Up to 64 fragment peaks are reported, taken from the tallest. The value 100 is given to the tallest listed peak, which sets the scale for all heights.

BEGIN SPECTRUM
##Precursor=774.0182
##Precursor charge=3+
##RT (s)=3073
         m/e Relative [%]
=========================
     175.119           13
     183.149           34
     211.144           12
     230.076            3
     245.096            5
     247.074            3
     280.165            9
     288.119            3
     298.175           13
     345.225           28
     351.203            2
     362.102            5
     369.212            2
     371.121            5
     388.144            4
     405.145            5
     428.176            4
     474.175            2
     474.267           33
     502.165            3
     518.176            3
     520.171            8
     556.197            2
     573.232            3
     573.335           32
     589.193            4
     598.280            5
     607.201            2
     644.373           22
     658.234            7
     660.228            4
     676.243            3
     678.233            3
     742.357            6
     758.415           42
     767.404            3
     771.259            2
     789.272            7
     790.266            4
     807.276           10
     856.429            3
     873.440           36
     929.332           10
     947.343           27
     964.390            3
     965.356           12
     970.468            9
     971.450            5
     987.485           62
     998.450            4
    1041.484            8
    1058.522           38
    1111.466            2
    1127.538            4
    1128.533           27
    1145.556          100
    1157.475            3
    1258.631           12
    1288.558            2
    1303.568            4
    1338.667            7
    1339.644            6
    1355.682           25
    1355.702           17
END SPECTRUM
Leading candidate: SAMDDSAEGTPISANDNAVEGLR
Estimated probability: 99%
Alternatives: n/a
Molecular formula: C92H150N28O40S
Calculated mass: 2319.0285 Da
Error: +1.8 ppm
Matched intensity: 86%
Cleavages seen: 17 of 22
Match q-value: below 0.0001
From protein: Nucleoprotein TPR/MLP1 domain-containing protein (SMACR_00642, A0A8S8ZY40)
Location: 1197-1219
Precursor neutral mass: 2319.033 Da
Peak identities: y1 (175.12), y3 (345.23), y4 (474.27), y5 (573.34), y6 (644.37), y7 (758.42), y8 (873.44), y9 (987.49), y10 (1058.52), y11 (1145.56), y12 (1258.63), y13 (1355.68), b4 (405.15), b5 (520.17), b6 (607.20), b7 (678.23), b8 (807.28), b10 (965.36), y9-NH3 (970.47), y10-NH3 (1041.48), y11-H2O (1127.54), y11-NH3 (1128.53), y13-NH3 (1338.67), b5-H2O (502.17), b6-H2O (589.19), b7-H2O (660.23), b8-H2O (789.27), b10-H2O (947.34), b12-H2O (1157.48), int PI-CO (183.15), int PI (211.14), int ND (230.08), int MD (247.07), int PIS-H2O (280.17), int SAE (288.12), int PIS (298.18), int MDD (362.10), int GTPI (369.21), int SAND (388.14), int PISAND (598.28)

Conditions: Biological source: Sordaria macrospora. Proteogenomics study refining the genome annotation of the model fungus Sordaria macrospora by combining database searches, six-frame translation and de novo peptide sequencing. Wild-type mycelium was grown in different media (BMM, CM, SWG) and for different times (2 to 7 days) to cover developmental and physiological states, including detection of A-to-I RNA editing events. The sample: strain: R19027 (wild type); genotype: wild type; genome: PRJNA391581; material: mycelium; time: 7 days; medium: BMM liquid medium; method: trypsin digestion, pH 8. Proteins were cut into peptides with trypsin.